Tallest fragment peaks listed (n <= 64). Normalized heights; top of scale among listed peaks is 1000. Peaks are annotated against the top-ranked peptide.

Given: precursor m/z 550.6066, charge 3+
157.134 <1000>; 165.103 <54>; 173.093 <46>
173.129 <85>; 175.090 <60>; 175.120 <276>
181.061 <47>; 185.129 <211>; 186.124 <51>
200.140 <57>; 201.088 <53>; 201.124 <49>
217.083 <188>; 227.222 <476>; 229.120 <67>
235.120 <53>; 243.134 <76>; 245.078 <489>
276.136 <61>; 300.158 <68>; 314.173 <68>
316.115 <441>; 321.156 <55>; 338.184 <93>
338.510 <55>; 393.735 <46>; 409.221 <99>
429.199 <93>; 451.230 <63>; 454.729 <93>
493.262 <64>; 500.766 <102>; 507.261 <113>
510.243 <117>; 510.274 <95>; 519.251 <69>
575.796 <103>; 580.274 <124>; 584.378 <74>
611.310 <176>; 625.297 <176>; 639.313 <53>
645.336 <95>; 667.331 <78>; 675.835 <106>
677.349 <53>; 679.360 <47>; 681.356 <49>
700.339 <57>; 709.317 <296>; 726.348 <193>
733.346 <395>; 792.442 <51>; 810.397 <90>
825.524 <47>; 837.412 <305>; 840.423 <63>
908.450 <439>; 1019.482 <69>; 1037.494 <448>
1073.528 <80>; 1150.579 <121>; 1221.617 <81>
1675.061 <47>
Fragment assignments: 175.120 is y1 +R | 451.230 is y3 +FE | 580.274 is y4 +E | 709.317 is y5 +E | 837.412 is y6 +K | 908.450 is y7 +A | 454.729 is y7 2+ | 1037.494 is y8 +E | 519.251 is y8 2+ | 1150.579 is y9 +L | 575.796 is y9 2+ | 1221.617 is y10 +A | 611.310 is y10 2+ | 675.835 is y11 2+ +E | 733.346 is y12 2+ +D | 185.129 is b2 +AL | 300.158 is b3 +D | 429.199 is b4 +E | 1019.482 is y8-H2O | 510.243 is y8-H2O 2+ | 157.134 is a2 | 173.093 is internal EA-CO | 200.140 is internal AK | 201.088 is internal EA | 201.124 is internal LD-CO | 217.083 is internal DE-CO | 229.120 is internal LD | 243.134 is internal LE | 245.078 is internal DE | 314.173 is internal EAL | 316.115 is internal DEA
Possible sequences:
  ALDEALEAKEEFER | 99%
Modified residues: none
Molecular formula: C71H112N18O27
Calculated monoisotopic mass: 1648.7944 Da
Precursor mass error: +2.1 ppm
Explained intensity: 68%
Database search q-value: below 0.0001
Taxon: Danio rerio
Precursor neutral mass: 1648.798 Da

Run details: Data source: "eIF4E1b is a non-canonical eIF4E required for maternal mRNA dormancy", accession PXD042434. In terms of species, the sample is from Danio rerio. The protease used was trypsin. Precursors were fragmented using HCD.